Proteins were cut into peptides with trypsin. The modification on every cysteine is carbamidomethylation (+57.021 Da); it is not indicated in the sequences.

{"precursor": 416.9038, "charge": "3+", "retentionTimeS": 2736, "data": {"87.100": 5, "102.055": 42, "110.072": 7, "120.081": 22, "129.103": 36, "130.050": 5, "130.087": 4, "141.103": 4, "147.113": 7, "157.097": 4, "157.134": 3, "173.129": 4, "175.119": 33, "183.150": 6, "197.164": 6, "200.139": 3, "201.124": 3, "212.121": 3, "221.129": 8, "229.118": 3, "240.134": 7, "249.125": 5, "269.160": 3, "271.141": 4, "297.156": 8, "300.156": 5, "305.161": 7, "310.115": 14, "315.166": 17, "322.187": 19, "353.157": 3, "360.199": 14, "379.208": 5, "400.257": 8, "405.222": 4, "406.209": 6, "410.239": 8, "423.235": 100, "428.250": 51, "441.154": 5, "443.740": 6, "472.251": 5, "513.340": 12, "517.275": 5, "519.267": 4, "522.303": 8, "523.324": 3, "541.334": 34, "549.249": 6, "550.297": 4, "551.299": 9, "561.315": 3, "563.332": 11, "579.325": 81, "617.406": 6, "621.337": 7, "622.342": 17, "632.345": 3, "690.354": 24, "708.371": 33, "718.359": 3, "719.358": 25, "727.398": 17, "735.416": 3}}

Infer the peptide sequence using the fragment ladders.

The precursor appears at m/z 416.9038 with charge 3+; its neutral mass is 1247.690 Da.

y series, C-terminal end first, starting from the mass of water plus a proton (19.018):
y1 175.119: +156.101 = R
y2 322.187: +147.068 = F
y3 423.235: +101.048 = T
y4 522.303: +99.068 = V
y5 579.325: +57.022 = G
y6 708.371: +129.046 = E
The whole peptide (MH+) lies 540.33 above the last y ion, matching an unread stretch

Start at 1.007 (a proton) and follow the b series from the N-terminus:
b2 200.139: +199.132 = a mass that would fit A + K
b3 315.166: +115.027 = D
b4 428.250: +113.084 = L/I
b5 541.334: +113.084 = L/I
b 727.398: +186.064 = a mass that would fit W, or A + D, or E + G

Sequence with mass gaps: [199.132 Da]DLLEGVTFR. Mass does not tell L from I, so L stands for either.

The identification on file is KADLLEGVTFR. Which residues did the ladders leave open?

KA weighs 199.132, for the gap of 199.132.
Its calculated mass is 1247.687 Da, and the precursor gives 1247.690.

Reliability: 99%
Explained peaks: 102.055 is immonium E | 120.081 is immonium F | 129.103 is int(GV-CO) | 157.097 is int(GV) | 173.129 is int(VT-CO) | 175.119 is y(1) | 200.139 is b(2) | 201.124 is int(VT) | 212.121 is y(3) 2+ | 221.129 is int(TF-CO) | 229.118 is int(DL) | 249.125 is int(TF) | 297.156 is b(3)-H2O | 300.156 is int(ADL) | 305.161 is y(2)-NH3 | 315.166 is b(3) | 322.187 is y(2) | 400.257 is a(4) | 405.222 is y(3)-H2O | 406.209 is y(3)-NH3 | 410.239 is b(4)-H2O | 423.235 is y(3) | 428.250 is b(4) | 513.340 is a(5) | 522.303 is y(4) | 523.324 is b(5)-H2O | 541.334 is b(5) | 561.315 is y(5)-H2O | 579.325 is y(5) | 690.354 is y(6)-H2O | 708.371 is y(6) | 727.398 is b(7)